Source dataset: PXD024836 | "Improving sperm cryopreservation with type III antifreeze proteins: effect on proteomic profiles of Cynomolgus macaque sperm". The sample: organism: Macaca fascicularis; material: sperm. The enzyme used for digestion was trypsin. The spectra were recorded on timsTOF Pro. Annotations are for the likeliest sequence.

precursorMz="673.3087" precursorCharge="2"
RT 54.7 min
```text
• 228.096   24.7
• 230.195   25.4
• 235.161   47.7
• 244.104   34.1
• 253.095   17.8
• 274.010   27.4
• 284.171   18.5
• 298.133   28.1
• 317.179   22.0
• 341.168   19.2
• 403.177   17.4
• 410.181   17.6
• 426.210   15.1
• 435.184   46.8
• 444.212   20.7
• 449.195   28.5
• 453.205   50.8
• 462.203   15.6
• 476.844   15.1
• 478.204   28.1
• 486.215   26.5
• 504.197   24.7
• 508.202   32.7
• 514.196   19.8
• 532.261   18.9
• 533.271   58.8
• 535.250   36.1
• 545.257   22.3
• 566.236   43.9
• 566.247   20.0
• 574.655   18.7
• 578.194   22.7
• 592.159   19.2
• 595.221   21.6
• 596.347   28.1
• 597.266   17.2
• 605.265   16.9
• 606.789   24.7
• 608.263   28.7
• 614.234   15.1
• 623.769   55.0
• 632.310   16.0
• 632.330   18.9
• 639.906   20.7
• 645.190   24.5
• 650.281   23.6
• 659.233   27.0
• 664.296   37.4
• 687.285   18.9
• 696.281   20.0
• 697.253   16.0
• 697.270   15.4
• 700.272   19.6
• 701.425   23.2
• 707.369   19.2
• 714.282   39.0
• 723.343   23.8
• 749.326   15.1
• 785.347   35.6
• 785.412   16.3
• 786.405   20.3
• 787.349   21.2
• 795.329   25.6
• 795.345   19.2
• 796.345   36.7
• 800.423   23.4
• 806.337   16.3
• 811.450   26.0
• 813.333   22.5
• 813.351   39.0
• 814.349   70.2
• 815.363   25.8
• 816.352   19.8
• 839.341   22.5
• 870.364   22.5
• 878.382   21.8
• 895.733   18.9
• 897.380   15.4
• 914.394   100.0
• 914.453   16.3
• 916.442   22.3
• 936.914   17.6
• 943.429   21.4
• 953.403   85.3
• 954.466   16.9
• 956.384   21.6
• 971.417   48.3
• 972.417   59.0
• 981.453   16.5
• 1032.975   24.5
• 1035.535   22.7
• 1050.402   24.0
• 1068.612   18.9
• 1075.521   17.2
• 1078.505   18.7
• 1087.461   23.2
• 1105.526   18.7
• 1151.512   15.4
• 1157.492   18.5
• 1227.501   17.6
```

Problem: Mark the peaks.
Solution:
- b_8, 914.394
- b_9-H2O, 953.403
- b_9 M+1, 972.417
- y_5, 533.271
- b_4, 453.205
- b_9, 971.417
- b_6, 714.282
- b_7, 813.351
- prec-H2O^2, 664.296
- b_9^2, 486.215
- y_11-H2O^2, 606.789
- b_5-H2O, 595.221
- a_9, 943.429
- b_6-H2O, 696.281
- b_7-H2O, 795.345
- y_6, 632.330
- b_10, 1157.492
- b_2, 253.095
- y_10-H2O, 1075.521

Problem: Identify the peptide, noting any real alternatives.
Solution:
* DHSLC[Carbamidomethyl]TVTGWGL [99%]

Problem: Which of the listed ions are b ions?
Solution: b2, b4, b6, b7, b8, b9 and b10.

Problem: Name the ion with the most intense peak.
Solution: That's b_8 at m/z 914.394, in other words the first 8 residues (DHSLCTVT), charge 1+.

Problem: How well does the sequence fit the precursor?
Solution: Calculation gives m/z 673.3139, hence an error of -7.7 ppm.

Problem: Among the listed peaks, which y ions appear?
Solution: y5 and y6.